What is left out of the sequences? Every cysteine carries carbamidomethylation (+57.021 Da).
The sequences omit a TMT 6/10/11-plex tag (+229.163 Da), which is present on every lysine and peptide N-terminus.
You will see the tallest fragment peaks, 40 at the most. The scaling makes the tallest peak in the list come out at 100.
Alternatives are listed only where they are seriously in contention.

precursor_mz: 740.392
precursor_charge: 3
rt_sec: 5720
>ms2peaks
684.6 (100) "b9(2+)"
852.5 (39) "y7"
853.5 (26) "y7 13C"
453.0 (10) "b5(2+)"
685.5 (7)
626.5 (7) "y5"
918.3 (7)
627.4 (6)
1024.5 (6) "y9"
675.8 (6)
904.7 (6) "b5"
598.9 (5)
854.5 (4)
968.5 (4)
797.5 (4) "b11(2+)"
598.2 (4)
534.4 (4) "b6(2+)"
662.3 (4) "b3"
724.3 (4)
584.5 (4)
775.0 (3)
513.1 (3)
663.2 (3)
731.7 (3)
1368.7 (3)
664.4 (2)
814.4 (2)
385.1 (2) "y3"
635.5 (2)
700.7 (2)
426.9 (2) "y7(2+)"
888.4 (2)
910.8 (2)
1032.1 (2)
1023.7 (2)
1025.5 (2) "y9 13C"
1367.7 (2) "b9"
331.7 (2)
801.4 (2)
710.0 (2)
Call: RFEIEYQGDPELQPIR - very high, 99%
PTMs: only the fixed ones; Molecular formula: C97[13C]4H156N25[15N]O30; Calculated monoisotopic mass: 2218.1585 Da; Bond coverage: 7 of 15; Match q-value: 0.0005; Protein: Sphingomyelin phosphodiesterase 4 (SMPD4, Q9NXE4); Location: 721-736; Observed mass: 2218.154 Da

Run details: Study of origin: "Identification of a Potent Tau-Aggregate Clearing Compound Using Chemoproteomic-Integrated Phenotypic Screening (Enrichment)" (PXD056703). Species: Homo sapiens. The sample: strain: SH-SY5Y; material: cell lysate; extract: streptavidin enrichment of probe-labelled proteins. Digestion of the proteins employed trypsin. Precursors were fragmented using CID; instrument: Orbitrap Fusion Lumos. Fragment tolerance: 0.5 m/z.